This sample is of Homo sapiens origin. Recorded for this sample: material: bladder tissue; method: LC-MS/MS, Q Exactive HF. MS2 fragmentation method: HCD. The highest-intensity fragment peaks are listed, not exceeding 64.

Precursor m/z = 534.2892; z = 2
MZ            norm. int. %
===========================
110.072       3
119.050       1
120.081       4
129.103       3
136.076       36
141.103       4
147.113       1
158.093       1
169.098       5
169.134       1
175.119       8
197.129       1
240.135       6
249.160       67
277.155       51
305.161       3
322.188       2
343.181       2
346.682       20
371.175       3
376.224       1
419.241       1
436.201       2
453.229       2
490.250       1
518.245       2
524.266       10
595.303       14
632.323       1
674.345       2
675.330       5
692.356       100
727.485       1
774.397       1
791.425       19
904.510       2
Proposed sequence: YLVPAAMFR
Probability correct: 99%
Mods: none
Error: +0.4 ppm
Taxon: Homo sapiens
Order not fixed by the main ion series: none
Peak annotations: 692.356 -> y6, 249.160 -> a2, 277.155 -> b2, 136.076 -> Imm-Y, 346.682 -> y6++, 791.425 -> y7, 595.303 -> y5, 524.266 -> y4, 175.119 -> y1, 240.135 -> PAA internal, 675.330 -> y6-NH3, 169.098 -> PA internal, 141.103 -> PA-CO internal, 120.081 -> Imm-F, 371.175 -> PAAM internal, 305.161 -> y2-NH3, 904.510 -> y8, 453.229 -> y3, 322.188 -> y2, 518.245 -> PAAMF internal, 436.201 -> y3-NH3, 197.129 -> VP internal, 158.093 -> y1-NH3, 169.134 -> VP-CO internal, 376.224 -> b3, 774.397 -> y7-NH3